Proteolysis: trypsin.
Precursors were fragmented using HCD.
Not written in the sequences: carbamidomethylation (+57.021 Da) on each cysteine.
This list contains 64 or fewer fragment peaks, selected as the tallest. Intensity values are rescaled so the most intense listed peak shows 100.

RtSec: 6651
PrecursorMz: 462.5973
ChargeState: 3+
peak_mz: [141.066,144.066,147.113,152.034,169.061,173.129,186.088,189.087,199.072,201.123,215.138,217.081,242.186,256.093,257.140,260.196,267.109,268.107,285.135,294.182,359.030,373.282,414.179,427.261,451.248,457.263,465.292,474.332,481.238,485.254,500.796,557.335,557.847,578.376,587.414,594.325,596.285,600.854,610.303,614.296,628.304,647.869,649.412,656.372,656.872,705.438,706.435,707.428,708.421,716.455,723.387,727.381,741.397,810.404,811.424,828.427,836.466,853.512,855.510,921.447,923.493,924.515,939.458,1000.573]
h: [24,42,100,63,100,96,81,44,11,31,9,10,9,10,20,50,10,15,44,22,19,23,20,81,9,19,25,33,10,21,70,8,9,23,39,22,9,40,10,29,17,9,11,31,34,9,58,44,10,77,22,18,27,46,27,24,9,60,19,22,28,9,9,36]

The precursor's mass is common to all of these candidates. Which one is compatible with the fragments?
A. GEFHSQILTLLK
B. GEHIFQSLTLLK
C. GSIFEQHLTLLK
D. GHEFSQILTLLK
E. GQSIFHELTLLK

Choice E (GQSIFHELTLLK). Compare the matched b and y ions: 5 for A, 5 for B, 5 for C, 5 for D and 13 for E.

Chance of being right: 99%
Peak annotations: 147.11 [y1], 169.06 [b2-NH3], 173.13 [internal-SI-CO], 186.09 [b2], 201.12 [internal-SI], 215.14 [internal-LT], 242.19 [y2-H2O], 256.09 [b3-NH3], 257.14 [internal-FH-CO], 260.20 [y2], 267.11 [internal-HE], 285.14 [internal-FH], 373.28 [y3], 414.18 [internal-FHE], 427.26 [y7^2+], 457.26 [internal-ELTL], 474.33 [y4], 481.24 [internal-HELT], 485.25 [internal-SIFH], 500.80 [y8^2+], 557.34 [y9^2+], 587.41 [y5], 600.85 [y10^2+], 656.37 [y11-NH3^2+], 656.87 [y11-NH3^2+ isotope], 716.46 [y6], 853.51 [y7], 1000.57 [y8]